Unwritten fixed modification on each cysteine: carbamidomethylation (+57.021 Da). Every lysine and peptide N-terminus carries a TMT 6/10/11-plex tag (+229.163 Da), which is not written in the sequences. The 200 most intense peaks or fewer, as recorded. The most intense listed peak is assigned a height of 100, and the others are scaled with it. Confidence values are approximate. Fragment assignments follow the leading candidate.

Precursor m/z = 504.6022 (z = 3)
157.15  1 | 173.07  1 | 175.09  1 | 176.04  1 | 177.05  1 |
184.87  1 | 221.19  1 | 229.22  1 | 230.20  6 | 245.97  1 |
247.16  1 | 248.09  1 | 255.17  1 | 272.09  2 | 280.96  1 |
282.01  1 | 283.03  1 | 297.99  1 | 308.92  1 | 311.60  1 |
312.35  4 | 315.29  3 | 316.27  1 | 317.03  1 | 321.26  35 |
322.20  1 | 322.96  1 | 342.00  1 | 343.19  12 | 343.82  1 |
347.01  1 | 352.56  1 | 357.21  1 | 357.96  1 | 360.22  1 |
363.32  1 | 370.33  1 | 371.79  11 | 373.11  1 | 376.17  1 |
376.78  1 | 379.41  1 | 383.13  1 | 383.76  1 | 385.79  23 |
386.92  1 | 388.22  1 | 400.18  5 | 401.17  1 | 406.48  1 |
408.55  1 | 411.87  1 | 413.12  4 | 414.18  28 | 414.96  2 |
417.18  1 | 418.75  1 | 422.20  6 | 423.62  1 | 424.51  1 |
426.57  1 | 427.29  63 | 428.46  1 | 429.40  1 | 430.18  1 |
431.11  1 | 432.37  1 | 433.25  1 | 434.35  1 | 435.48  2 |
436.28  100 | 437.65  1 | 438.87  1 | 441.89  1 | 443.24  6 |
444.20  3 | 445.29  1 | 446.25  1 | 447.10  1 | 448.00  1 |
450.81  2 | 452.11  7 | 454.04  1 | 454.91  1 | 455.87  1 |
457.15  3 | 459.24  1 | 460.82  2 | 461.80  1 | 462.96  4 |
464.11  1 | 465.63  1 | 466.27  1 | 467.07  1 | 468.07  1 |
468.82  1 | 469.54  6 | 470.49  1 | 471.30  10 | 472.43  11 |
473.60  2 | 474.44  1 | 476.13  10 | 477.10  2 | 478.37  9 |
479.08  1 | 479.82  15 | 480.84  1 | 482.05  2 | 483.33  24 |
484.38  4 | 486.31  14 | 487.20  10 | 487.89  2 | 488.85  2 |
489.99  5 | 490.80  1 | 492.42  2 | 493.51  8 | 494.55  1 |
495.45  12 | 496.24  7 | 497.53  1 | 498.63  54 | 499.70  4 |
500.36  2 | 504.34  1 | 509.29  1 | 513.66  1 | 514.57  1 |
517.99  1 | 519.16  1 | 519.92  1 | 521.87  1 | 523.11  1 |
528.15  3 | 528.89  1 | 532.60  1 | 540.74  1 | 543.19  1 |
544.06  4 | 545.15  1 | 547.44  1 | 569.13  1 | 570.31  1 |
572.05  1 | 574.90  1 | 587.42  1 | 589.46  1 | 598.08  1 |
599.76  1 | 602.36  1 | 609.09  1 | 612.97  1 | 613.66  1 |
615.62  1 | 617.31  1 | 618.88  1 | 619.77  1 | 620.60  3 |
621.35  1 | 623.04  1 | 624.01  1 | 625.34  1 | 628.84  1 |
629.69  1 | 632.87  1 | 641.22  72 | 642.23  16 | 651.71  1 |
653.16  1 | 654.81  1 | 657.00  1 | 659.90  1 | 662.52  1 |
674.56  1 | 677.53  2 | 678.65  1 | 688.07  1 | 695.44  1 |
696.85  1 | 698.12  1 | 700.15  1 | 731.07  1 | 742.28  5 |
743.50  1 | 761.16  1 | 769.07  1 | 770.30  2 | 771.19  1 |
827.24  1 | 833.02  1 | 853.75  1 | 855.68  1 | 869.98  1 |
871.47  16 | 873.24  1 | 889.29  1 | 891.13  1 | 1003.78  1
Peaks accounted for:
- y6^2, 321.26
- y7^2, 371.79
- b5^2, 385.79
- y3, 400.18
- y3+i, 401.17
- b6-H2O^2, 427.29
- b6^2, 436.28
- y4, 457.15
- b7-H2O^2 or b7-NH3^2, 476.13
- parent-H2O^3, 498.63
- y6, 641.22
- y6+i, 642.23
- b5, 770.30
- b5+i, 771.19
- b6, 871.47
Matches:
1) HAANFTPSGQPR | 99%
Chemical formula: C63[13C]4H103N20[15N]O19 | Theoretical neutral mass: 1510.7844 Da | Mass error: +0.3 ppm | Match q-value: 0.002 | From protein: WD repeat-containing protein 74 (Wdr74, Q8VCG3) | Precursor neutral mass: 1510.785 Da | Order not fixed by the main ion series: H1-F5, P7-S8, Q10-R12

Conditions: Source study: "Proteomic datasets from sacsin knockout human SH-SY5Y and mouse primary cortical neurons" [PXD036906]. Derived from Mus musculus. Enzyme: trypsin. Peptides were fragmented with CID. The fragment scans are low resolution (about ±0.5 m/z).